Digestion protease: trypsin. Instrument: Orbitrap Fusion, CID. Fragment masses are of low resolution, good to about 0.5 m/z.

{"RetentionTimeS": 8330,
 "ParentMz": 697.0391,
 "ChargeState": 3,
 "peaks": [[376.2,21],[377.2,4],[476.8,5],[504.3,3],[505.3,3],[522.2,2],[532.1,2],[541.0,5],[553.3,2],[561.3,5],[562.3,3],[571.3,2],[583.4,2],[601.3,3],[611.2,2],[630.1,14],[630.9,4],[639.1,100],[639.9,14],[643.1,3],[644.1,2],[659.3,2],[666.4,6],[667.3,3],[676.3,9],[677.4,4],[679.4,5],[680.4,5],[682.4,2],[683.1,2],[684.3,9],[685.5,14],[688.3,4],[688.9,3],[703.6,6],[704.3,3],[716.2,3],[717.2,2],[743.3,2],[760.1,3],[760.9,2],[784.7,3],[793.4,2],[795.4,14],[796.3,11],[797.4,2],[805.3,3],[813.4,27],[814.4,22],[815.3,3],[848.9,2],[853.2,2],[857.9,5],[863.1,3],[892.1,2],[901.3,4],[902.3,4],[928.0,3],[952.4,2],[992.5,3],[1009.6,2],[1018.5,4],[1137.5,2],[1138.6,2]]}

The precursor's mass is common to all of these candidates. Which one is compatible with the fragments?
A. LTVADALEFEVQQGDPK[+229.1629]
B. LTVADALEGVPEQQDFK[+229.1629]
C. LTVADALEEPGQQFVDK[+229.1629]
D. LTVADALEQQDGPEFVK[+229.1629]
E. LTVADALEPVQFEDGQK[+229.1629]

E, which is LTVADALEPVQFEDGQK[+229.1629]. Totals of matched b and y ions: 10 for A, 9 for B, 9 for C, 10 for D and 18 for E.

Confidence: almost certain
Peak labels:
y1 376.2
y1 13C 377.2
y2 504.3
y3 561.3
b6 571.3
y9-18^2 630.1
y9^2 639.1
b7-18 666.4
y4 676.3
y4 13C 677.4
b7 684.3
b15^2 793.4
y12^2 or b8-18 795.4
y5 805.3
b8 813.4
y6 952.4
b10 1009.6
b11 1137.5